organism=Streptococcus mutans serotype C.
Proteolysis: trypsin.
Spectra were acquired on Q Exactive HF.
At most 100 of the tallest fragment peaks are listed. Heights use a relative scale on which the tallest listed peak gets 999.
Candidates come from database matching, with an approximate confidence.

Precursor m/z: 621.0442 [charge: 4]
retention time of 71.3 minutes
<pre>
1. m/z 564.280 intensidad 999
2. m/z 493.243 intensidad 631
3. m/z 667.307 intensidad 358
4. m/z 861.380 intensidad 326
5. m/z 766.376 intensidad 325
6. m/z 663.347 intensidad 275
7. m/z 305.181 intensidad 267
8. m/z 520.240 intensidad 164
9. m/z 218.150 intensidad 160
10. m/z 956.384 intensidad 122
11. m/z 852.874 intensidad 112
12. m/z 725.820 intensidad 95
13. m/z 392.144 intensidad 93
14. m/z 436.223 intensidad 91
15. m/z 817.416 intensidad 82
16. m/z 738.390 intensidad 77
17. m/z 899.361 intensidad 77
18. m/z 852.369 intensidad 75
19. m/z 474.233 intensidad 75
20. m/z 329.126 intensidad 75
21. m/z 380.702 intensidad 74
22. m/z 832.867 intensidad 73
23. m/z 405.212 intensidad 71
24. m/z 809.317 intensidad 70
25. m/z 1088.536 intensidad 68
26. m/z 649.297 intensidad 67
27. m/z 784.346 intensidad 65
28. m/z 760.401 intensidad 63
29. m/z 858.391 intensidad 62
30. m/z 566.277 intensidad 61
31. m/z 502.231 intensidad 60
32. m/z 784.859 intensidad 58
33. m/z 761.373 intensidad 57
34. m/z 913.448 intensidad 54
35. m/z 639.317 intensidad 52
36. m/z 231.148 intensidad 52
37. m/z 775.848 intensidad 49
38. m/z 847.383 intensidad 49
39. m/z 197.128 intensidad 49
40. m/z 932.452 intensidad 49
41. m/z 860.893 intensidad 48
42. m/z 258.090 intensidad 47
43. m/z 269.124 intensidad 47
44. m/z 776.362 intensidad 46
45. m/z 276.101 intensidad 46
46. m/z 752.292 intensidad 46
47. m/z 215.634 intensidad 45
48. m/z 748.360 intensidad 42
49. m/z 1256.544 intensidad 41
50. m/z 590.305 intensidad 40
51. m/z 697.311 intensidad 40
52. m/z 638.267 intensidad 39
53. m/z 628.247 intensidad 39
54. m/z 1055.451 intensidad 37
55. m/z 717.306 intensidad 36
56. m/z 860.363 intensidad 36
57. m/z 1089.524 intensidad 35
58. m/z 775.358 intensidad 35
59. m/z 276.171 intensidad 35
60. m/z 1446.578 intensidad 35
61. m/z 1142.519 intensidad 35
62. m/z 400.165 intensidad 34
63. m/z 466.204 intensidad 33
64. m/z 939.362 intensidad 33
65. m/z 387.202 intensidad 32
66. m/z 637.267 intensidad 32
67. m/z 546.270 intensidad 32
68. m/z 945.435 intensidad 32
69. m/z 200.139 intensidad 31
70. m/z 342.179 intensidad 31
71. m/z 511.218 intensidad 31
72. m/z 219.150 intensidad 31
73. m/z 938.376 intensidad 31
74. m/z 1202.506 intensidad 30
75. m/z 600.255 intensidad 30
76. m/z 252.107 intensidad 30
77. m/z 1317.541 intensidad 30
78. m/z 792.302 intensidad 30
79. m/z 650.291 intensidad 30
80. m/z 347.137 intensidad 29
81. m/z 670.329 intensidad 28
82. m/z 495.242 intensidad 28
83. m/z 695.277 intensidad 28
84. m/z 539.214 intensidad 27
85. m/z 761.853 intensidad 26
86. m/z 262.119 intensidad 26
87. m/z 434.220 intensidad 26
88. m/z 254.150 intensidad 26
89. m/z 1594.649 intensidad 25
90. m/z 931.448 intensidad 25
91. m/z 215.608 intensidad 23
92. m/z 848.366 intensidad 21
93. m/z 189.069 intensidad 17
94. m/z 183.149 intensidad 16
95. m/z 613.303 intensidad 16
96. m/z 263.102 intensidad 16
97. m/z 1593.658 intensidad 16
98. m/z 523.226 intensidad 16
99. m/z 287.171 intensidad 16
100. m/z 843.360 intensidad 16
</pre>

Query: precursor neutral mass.
2480.148 Da; that is (m/z − 1.00728) times 4.

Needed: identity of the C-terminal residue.
Lysine, K.

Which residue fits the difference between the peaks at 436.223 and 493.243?
A gap of 57.020 fits glycine (G), residue mass 57.021.

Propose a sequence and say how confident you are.
KFEDFVFNDNHGVN[+0.9840]GPVAGMSAK
Confidence in the match: secure

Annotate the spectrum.
189.069 internal GM, 197.128 internal PV, 200.139 y2-H2O+, 218.150 y2+, 252.107 b4-NH3++, 254.150 internal GPV, 258.090 internal GMS-H2O, 262.119 internal FN, 263.102 internal DF, 276.101 internal GMS, 276.171 b2+, 287.171 y3-H2O+, 305.181 y3+, 347.137 internal AGMS, 380.702 y8++, 387.202 b3-H2O+, 392.144 internal FED, 405.212 b3+, 436.223 y4+, 493.243 y5+, 502.231 b4-H2O+, 520.240 b4+, 539.214 internal FEDF, 546.270 y6-H2O+, 564.280 y6+, 613.303 y13++, 639.317 a5+, 649.297 b5-H2O+, 663.347 y7+, 667.307 b5+, 670.329 y14++, 697.311 b11++, 717.306 b12-NH3++, 725.820 b12++, 748.360 b6-H2O+, 760.401 y8+, 766.376 b6+, 775.358 b13++, 775.848 y16-H2O++, 784.859 y16++, 817.416 y9+, 832.867 b14++, 852.369 b15-H2O++, 852.874 b15-NH3++, 858.391 y17++, 861.380 b15++, 913.448 b7+, 932.452 y10+, 1088.536 y12+, 1142.519 b9+, 1256.544 b10+

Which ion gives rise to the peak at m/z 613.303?
mz=613.303; ion=y13++; description=the last 13 residues (HGVNGPVAGMSAK), charge 2+